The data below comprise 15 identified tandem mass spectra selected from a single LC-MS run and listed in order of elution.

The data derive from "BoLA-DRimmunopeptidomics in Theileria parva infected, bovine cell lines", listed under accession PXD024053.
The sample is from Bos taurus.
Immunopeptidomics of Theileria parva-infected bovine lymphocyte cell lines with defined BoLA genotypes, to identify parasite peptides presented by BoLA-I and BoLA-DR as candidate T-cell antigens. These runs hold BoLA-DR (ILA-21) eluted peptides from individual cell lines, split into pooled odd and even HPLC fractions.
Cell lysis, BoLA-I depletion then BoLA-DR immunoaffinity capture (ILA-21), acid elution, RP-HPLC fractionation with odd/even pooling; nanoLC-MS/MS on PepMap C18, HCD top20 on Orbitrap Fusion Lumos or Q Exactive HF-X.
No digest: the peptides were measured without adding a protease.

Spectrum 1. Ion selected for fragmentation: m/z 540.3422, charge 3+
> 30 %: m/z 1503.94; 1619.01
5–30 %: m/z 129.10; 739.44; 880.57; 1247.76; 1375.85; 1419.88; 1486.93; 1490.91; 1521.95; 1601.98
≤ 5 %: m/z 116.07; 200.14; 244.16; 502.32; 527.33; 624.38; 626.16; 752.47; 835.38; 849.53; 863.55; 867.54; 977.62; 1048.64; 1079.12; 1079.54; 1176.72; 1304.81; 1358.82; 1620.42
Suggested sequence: KAGAAKPKKPAGAAKKP, probability 99%
Chemical formula: C73H131N23O18 | Monoisotopic mass: 1618.0042 Da | Bond coverage: 11 of 16 | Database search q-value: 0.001 | Protein: H1.4 linker histone, cluster member (H1-4, G3MWV5)
Identified fragments: 116.07 (y1) | 200.14 (b2) | 244.16 (y2) | 527.33 (b6) | 624.38 (b7) | 739.44 (y8) | 752.47 (b8) | 863.55 (b9-NH3) | 867.54 (y9) | 880.57 (b9) | 977.62 (b10) | 1176.72 (b13) | 1247.76 (b14) | 1358.82 (b15-NH3) | 1375.85 (b15) | 1419.88 (y15) | 1486.93 (b16-NH3) | 1490.91 (y16) | 1503.94 (b16) | 1619.01 (precursor)

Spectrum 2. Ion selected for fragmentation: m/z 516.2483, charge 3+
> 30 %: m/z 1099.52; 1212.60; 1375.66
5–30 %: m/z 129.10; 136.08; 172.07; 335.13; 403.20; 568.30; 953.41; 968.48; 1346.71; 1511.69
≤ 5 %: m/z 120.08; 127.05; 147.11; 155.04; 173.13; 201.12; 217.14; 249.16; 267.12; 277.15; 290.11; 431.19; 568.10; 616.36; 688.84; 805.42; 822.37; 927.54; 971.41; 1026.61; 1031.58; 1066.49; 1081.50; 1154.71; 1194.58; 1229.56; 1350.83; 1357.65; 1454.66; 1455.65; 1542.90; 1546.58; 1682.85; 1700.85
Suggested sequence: GNYIMYARATSGDK, probability 90%
Chemical formula: C66H103N19O22S | Monoisotopic mass: 1545.7246 Da | Bond coverage: 6 of 13 | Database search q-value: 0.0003 | Protein: Disintegrin and metalloproteinase domain-containing protein 10 (ADAM10, Q10741)
Identified fragments: 129.10 (y1-H2O) | 136.08 (immonium Y) | 147.11 (y1) | 155.04 (b2-NH3) | 172.07 (b2) | 249.16 (int. YI-CO) | 277.15 (int. YI) | 335.13 (b3) | 431.19 (b4-NH3) | 805.42 (y8) | 968.48 (y9) | 1081.50 (y10-H2O) | 1099.52 (y10) | 1194.58 (y11-H2O) | 1212.60 (y11) | 1357.65 (y12-H2O) | 1375.66 (y12)

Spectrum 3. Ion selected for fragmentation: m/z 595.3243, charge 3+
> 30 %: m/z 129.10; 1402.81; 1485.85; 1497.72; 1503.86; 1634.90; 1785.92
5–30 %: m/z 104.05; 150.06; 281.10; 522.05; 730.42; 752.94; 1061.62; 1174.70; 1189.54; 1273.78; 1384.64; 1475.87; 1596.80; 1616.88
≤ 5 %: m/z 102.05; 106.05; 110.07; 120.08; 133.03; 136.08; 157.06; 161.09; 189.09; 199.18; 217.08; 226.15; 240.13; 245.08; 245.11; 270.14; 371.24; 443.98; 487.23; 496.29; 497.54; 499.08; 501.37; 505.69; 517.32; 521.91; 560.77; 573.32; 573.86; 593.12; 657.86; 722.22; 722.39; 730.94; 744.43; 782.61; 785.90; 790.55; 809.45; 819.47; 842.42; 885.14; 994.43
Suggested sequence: NTLRKPTHIIVETMM, probability 90%
Chemical formula: C77H134N22O22S2 | Monoisotopic mass: 1782.9484 Da | Bond coverage: 6 of 14 | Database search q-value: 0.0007 | Protein: Sodium- and chloride-dependent taurine transporter (SLC6A6, Q9MZ34)
Identified fragments: 102.05 (immonium E) | 104.05 (immonium M) | 110.07 (immonium H) | 150.06 (y1) | 226.15 (int. KP) | 281.10 (y2) | 371.24 (int. TLR) | 809.45 (b14-NH3++) | 1061.62 (b9) | 1174.70 (b10) | 1273.78 (b11) | 1402.81 (b12) | 1475.87 (a13) | 1485.85 (b13-H2O) | 1503.86 (b13) | 1616.88 (b14-H2O) | 1634.90 (b14)

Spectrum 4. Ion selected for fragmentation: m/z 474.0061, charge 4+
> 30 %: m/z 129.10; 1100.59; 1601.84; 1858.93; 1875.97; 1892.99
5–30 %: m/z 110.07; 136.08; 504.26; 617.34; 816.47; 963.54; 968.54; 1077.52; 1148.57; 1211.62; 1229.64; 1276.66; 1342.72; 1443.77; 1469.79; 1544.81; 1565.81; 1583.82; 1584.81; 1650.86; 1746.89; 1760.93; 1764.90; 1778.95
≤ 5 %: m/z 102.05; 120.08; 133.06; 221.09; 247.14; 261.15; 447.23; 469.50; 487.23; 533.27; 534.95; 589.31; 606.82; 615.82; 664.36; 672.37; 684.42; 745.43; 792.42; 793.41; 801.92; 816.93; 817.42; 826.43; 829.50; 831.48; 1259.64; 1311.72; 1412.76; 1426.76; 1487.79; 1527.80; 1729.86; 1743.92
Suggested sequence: KYGTTLEHFAKIGWKN, probability 99%
Chemical formula: C89H133N23O23 | Monoisotopic mass: 1891.9945 Da | Bond coverage: 15 of 15 | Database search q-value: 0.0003 | Protein: Sterol carrier protein 2 (SCP2, P07857)
Identified fragments: 102.05 (immonium E) | 110.07 (immonium H) | 120.08 (immonium F) | 133.06 (y1) | 136.08 (immonium Y) | 221.09 (int. YG) | 261.15 (y2) | 447.23 (y3) | 469.50 (precursor-H2O++++) | 487.23 (y4-NH3) | 504.26 (y4) | 533.27 (b5-H2O) | 606.82 (y10-NH3++) | 617.34 (y5) | 664.36 (b6) | 745.43 (y6) | 792.42 (y14-H2O++) | 793.41 (b7) | 816.47 (y7) | 816.93 (b14++) | 963.54 (y8) | 1077.52 (b9) | 1100.59 (y9) | 1148.57 (b10) | 1211.62 (y10-H2O) | 1229.64 (y10) | 1259.64 (b11-NH3) | 1276.66 (b11) | 1342.72 (y11) | 1426.76 (y12-NH3) | 1443.77 (y12) | 1527.80 (y13-NH3) | 1544.81 (y13) | 1583.82 (y14-H2O) | 1584.81 (y14-NH3) | 1601.84 (y14) | 1743.92 (b15-NH3) | 1746.89 (y15-H2O) | 1760.93 (b15) | 1764.90 (y15) | 1892.99 (precursor)

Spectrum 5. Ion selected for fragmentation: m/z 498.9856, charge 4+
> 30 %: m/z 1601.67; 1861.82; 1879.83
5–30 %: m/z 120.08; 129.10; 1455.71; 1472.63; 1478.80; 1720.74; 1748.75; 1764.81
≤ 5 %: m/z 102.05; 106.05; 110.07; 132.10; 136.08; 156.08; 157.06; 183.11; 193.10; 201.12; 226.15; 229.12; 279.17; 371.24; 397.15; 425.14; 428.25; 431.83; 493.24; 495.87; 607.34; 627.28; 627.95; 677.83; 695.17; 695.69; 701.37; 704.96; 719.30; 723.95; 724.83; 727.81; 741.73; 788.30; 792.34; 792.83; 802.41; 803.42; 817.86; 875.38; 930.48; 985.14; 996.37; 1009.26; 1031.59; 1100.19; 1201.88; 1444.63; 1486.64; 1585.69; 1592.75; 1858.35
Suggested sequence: LDDGHTFNYQTRHEFL, probability 99%
Chemical formula: C89H125N25O28 | Monoisotopic mass: 1991.9126 Da | Bond coverage: 9 of 15 | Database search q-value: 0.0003 | Protein: Neutral alpha-glucosidase AB (GANAB, F1N6Y1)
Identified fragments: 102.05 (immonium E) | 110.07 (immonium H) | 120.08 (immonium F) | 132.10 (y1) | 136.08 (immonium Y) | 201.12 (a2) | 229.12 (b2) | 279.17 (y2) | 425.14 (int. DDGH) | 627.28 (y15+++) | 677.83 (y10++) | 701.37 (y5) | 724.83 (b12++) | 930.48 (y7) | 1592.75 (y12) | 1764.81 (y14) | 1861.82 (b15) | 1879.83 (y15)

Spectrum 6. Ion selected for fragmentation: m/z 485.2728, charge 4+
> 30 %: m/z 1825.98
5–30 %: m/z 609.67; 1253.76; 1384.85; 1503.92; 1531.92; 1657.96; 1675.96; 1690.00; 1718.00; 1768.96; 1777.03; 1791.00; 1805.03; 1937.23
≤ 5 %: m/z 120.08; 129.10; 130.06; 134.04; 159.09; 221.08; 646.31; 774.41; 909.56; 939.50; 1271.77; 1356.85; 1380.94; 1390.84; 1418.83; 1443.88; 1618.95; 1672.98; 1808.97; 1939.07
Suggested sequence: IRRIEIQPKHIFWSD, probability 90%
Chemical formula: C90H140N26O22 | Monoisotopic mass: 1937.0636 Da | Bond coverage: 6 of 14 | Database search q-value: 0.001 | Protein: Coatomer subunit beta' (COPB2, P35605)
Identified fragments: 120.08 (immonium F) | 134.04 (y1) | 159.09 (immonium W) | 221.08 (y2) | 909.56 (b7) | 1253.76 (b10-H2O) | 1271.77 (b10) | 1356.85 (a11) | 1384.85 (b11) | 1503.92 (a12) | 1531.92 (b12) | 1690.00 (a13) | 1718.00 (b13) | 1777.03 (a14) | 1805.03 (b14)

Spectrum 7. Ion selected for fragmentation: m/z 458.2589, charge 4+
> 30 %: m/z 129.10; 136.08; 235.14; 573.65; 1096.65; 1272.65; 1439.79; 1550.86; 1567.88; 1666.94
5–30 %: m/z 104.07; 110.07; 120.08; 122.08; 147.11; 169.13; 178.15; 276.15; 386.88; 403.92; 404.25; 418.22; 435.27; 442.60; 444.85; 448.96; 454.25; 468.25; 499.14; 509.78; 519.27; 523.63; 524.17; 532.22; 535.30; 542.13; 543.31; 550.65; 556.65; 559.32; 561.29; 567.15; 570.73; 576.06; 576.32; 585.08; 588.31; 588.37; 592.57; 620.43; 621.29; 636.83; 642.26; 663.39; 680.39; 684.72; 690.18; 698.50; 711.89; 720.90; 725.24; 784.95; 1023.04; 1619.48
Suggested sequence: YVKDDIFRIYIKEK, probability 99%
Chemical formula: C87H136N20O23 | Monoisotopic mass: 1829.0087 Da | Bond coverage: 10 of 13 | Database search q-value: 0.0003 | Protein: Sequestosome 1 (SQSTM1, A0A3Q1LVE4)
Identified fragments: 120.08 (immonium F) | 129.10 (y1-H2O) | 136.08 (immonium Y) | 147.11 (y1) | 235.14 (a2) | 276.15 (y2) | 403.92 (y9+++) | 404.25 (y3) | 519.27 (b8++) | 621.29 (b5) | 680.39 (y5) | 711.89 (y11-NH3++) | 1096.65 (y8) | 1439.79 (y11) | 1550.86 (y12-NH3) | 1567.88 (y12) | 1666.94 (y13)

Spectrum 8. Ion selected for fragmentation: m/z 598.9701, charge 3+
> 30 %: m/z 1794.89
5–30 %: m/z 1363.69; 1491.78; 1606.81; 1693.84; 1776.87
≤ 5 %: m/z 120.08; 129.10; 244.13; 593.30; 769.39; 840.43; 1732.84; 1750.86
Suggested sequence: TSDKGRFYAFGRVFSG, probability 90%
Chemical formula: C82H119N23O23 | Monoisotopic mass: 1793.8849 Da | Bond coverage: 6 of 15 | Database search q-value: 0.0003 | Protein: Elongation factor 2 (EEF2, Q3SYU2)
Identified fragments: 120.08 (immonium F) | 769.39 (y7) | 840.43 (y8) | 1363.69 (y12) | 1491.78 (y13) | 1606.81 (y14) | 1693.84 (y15) | 1794.89 (precursor)

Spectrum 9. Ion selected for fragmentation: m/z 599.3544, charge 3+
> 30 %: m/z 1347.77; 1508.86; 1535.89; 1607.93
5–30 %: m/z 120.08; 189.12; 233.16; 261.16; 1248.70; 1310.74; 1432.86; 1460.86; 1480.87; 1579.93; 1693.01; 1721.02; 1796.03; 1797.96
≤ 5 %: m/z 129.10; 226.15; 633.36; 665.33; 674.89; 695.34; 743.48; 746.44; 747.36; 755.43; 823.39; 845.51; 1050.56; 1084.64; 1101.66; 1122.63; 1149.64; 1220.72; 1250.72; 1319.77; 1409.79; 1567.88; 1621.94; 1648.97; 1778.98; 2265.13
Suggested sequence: FLPKYFEKTRVVVIG, probability 99%
Chemical formula: C88H138N20O20 | Monoisotopic mass: 1795.0396 Da | Bond coverage: 7 of 14 | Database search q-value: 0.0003 | Protein: Apolipoprotein B (APOB, E1BNR0)
Identified fragments: 120.08 (immonium F) | 189.12 (y2) | 226.15 (int. PK) | 233.16 (a2) | 261.16 (b2) | 665.33 (int. PKYFE) | 743.48 (y7) | 1409.79 (b11) | 1480.87 (a12) | 1508.86 (b12) | 1535.89 (y13) | 1579.93 (a13) | 1607.93 (b13) | 1648.97 (y14) | 1693.01 (a14) | 1721.02 (b14)

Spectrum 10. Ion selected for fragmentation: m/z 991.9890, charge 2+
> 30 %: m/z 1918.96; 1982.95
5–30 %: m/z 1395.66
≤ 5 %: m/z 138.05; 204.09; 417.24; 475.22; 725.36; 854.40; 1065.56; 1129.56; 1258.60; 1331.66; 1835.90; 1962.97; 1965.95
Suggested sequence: [-17.0265]-QSYLIHEHM[+15.9949]VITDRIE, probability 90%
Chemical formula: C87H135N23O28S | Monoisotopic mass: 1981.9568 Da | Bond coverage: 6 of 15 | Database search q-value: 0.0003 | Protein: Integral membrane protein 2B (ITM2B, Q3T0P7)
Identified fragments: 417.24 (y3) | 475.22 (b4) | 725.36 (b6) | 854.40 (b7) | 1065.56 (y9-CH4SO) | 1129.56 (y9) | 1258.60 (y10) | 1331.66 (y11-CH4SO) | 1395.66 (y11) | 1835.90 (b15) | 1982.95 (precursor)

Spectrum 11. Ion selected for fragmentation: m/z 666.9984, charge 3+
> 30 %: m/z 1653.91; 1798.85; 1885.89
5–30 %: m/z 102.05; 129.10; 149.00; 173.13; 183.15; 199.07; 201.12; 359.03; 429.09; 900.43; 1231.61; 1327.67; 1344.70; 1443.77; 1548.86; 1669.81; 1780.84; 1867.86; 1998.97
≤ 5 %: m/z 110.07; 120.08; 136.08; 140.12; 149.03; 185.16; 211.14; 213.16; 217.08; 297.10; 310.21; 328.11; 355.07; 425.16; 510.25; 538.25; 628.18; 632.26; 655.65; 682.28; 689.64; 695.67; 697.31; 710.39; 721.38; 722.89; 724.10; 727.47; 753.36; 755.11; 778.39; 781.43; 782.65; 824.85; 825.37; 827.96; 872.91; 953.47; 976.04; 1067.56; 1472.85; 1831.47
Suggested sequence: LSENDLNFIKQSKDGSGF, probability 90%
Chemical formula: C87H135N23O31 | Monoisotopic mass: 1997.9694 Da | Bond coverage: 8 of 17 | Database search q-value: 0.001 | Protein: Elongation factor 2 (EEF2, Q3SYU2)
Identified fragments: 102.05 (immonium E) | 120.08 (immonium F) | 173.13 (a2) | 201.12 (b2) | 697.31 (y7) | 778.39 (y14++) | 825.37 (y8) | 953.47 (y9) | 1327.67 (y12) | 1669.81 (y15) | 1780.84 (y16-H2O) | 1798.85 (y16) | 1867.86 (y17-H2O) | 1885.89 (y17) | 1998.97 (precursor)
Likely co-fragmented peptide: ESEPIVIYDKEYLSKVS/3 at m/z 667.01, with 217.08 (b2) | 1231.61 (y10) | 1344.70 (y11) | 1443.77 (y12) | 1653.91 (y14)

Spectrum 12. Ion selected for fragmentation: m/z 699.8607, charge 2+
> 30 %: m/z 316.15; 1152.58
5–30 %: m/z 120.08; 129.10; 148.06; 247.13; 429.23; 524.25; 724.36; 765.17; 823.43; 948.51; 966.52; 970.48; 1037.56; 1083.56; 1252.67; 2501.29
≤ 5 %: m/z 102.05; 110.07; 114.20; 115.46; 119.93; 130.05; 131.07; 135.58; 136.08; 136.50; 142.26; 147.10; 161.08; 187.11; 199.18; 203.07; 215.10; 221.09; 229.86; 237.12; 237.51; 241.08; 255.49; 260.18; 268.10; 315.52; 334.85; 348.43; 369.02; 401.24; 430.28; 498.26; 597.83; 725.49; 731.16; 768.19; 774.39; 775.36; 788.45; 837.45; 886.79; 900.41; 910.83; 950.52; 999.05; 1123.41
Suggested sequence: SDLISIHSLADVE, probability 99%
Chemical formula: C60H99N15O23 | Monoisotopic mass: 1397.7038 Da | Bond coverage: 7 of 12 | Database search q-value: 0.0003
Identified fragments: 102.05 (immonium E) | 110.07 (immonium H) | 130.05 (y1-H2O) | 148.06 (y1) | 187.11 (int. DV-CO) | 203.07 (b2) | 215.10 (int. DV) | 247.13 (y2) | 316.15 (b3) | 401.24 (a4) | 429.23 (b4) | 498.26 (b5-H2O) | 948.51 (b9-H2O) | 966.52 (b9) | 970.48 (y9) | 1037.56 (b10) | 1083.56 (y10) | 1152.58 (b11)

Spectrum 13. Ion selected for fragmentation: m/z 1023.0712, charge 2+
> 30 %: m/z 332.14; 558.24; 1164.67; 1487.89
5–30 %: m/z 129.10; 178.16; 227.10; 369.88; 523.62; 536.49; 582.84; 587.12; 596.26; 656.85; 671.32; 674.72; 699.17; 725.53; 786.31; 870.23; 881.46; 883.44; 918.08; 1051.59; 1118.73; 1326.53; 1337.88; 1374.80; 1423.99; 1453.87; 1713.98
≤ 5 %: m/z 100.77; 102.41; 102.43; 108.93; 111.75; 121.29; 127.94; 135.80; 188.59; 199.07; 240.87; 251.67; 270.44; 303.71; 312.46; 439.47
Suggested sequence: RVIAPTNAEVLPILPEPES, probability 90%
Chemical formula: C92H153N23O29 | Monoisotopic mass: 2044.1205 Da | Bond coverage: 5 of 18 | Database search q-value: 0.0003 | Protein: MAP kinase-activating death domain protein (MADD, A0AAA9S059)
Identified fragments: 227.10 (int. PE) | 332.14 (y3) | 558.24 (y5) | 582.84 (b11++) | 671.32 (y6) | 881.46 (y8) | 1051.59 (b10) | 1164.67 (b11) | 1374.80 (b13) | 1487.89 (b14) | 1713.98 (b16)

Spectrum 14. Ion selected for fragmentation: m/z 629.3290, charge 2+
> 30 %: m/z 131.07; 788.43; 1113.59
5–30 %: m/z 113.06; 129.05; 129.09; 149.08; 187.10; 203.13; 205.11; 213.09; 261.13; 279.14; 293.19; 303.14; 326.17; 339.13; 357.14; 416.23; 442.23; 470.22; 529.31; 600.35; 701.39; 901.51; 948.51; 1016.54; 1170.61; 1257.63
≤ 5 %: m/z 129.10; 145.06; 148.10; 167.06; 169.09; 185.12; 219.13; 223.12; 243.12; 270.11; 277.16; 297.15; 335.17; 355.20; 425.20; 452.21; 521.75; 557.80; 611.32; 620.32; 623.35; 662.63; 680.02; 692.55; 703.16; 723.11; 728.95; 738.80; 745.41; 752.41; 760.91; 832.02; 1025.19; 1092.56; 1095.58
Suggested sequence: SGPDLSTAILHF, probability 99%
Chemical formula: C57H88N14O18 | Monoisotopic mass: 1256.6401 Da | Bond coverage: 11 of 11 | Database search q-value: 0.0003 | Protein: Microsomal glutathione S-transferase 1 (MGST1, Q64L89)
Identified fragments: 145.06 (b2) | 213.09 (int. PD) | 270.11 (int. GPD) | 303.14 (y2) | 326.17 (int. PDL) | 339.13 (b4-H2O) | 357.14 (b4) | 416.23 (y3) | 442.23 (a5) | 452.21 (b5-H2O) | 470.22 (b5) | 529.31 (y4) | 600.35 (y5) | 620.32 (precursor-H2O++) | 701.39 (y6) | 788.43 (y7) | 901.51 (y8) | 1016.54 (y9) | 1092.56 (b11) | 1095.58 (y10-H2O) | 1113.59 (y10) | 1170.61 (y11)

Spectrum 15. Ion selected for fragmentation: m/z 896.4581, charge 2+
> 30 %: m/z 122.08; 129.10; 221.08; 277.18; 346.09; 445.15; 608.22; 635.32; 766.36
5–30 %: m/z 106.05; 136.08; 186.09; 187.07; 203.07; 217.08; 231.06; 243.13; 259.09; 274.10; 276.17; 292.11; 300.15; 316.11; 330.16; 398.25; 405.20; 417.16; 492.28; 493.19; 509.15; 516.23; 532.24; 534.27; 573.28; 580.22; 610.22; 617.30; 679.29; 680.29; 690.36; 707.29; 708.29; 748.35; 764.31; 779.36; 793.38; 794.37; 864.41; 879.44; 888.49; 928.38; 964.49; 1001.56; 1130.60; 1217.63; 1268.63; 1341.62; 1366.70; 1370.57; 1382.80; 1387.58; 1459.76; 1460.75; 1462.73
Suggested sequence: TDLPPPPASLLDIEGQE, probability 90%
Chemical formula: C79H126N18O29 | Monoisotopic mass: 1790.8938 Da | Bond coverage: 5 of 16 | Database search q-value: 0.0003 | Protein: EVI2B protein (EVI2B, A5PKF3)
Identified fragments: 217.08 (b2) | 259.09 (y2-NH3) | 316.11 (y3-NH3) | 330.16 (b3) | 445.15 (y4-NH3) | 1217.63 (b12) | 1268.63 (y12) | 1459.76 (b14) | 1462.73 (y14)
Likely co-fragmented peptide: DDDVYVGYESLELADS/2 at m/z 895.39, with 106.05 (y1) | 221.08 (y2) | 231.06 (b2) | 292.11 (y3) | 346.09 (b3) | 405.20 (y4) | 608.22 (b5) | 707.29 (b6) | 764.31 (b7)